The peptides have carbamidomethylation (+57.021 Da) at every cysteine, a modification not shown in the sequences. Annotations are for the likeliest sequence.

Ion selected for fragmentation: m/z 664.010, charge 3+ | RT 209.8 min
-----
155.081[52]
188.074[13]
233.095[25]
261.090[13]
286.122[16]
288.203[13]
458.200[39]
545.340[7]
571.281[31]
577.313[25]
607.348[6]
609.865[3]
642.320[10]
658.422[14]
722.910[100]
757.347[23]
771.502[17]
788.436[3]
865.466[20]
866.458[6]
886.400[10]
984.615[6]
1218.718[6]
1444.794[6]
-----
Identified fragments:
ion	m/z
y2 +IR	288.203
y4 +KE	545.340
y5 +I	658.422
y6 +L	771.502
y8 +NV	984.615
y10 +SF	1218.718
y10(2+)	609.865
y12(2+) +PE	722.910
y13(2+) +M	788.436
y15(2+) +PG	865.466
y15(3+)	577.313
b2 +ME	261.090
a2	233.095
int(PG)	155.081
int(PGM)	286.122
Match: MEPGMPESFNVLIKEIR (secure, 99%)
Elemental formula: C88H144N22O26S2; Calculated monoisotopic mass: 1989.0064 Da; Bond coverage: 9 of 16; Protein: DNA-directed RNA polymerase subunit beta (rpoB, Q88QP2); Protein positions: 1330-1346; Taxon: Pseudomonas putida; Observed mass: 1989.008 Da
Another precursor seems to contribute: REGDIADEPYIHYAASMQALFEK/4 at m/z 664.32, with b4 458.200, b5 571.281, y5 607.348, b6 642.320, b7 757.347

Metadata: The sample was prepared from Pseudomonas putida KT2440. Conditions of this sample: strain: PaW85 (KT2440 isogenic); material: whole cells; genotype: rluA deletion; medium: M9 glucose + casamino acids; time: mid-log phase. The enzyme used for digestion was trypsin. Mass spectrometer: LTQ Orbitrap XL.